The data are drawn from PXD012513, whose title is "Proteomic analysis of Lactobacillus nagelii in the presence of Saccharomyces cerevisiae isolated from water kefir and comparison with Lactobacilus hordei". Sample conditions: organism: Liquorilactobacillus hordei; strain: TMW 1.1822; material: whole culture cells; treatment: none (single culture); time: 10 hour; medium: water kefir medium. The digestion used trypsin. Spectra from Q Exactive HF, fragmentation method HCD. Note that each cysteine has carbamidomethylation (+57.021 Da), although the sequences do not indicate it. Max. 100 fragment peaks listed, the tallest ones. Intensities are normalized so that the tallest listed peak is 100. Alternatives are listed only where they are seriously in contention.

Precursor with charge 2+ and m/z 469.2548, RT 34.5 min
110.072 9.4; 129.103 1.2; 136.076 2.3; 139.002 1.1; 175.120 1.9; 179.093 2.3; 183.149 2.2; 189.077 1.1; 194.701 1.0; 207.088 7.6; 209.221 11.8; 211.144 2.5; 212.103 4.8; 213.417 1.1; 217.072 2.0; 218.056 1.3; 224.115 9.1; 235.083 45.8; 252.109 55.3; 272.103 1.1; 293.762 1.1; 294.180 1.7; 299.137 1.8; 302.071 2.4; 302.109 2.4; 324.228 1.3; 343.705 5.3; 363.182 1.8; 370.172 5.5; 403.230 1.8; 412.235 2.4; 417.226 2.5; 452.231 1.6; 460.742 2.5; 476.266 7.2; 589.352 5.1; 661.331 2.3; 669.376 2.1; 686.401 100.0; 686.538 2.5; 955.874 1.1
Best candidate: NHPIIMGR - very strong, 99%
Chemical formula: C40H68N14O10S
Precursor mass error: -1.4 ppm
Explained intensity: 80%
Bonds covered: 6 of 7
From protein: Dihydrofolate reductase (BSQ49_06330, A0A3S6QQ76)
Fragment matches: 110.072 (imm(H)), 175.120 (y(1)), 183.149 (int PI-CO), 211.144 (int PI), 224.115 (a(2)), 235.083 (b(2)-NH3), 252.109 (b(2)), 324.228 (int PII), 343.705 (y(6)²⁺), 363.182 (y(3)), 412.235 (y(7)²⁺), 460.742 (precursor-NH3²⁺), 476.266 (y(4)), 589.352 (y(5)), 669.376 (y(6)-NH3), 686.401 (y(6))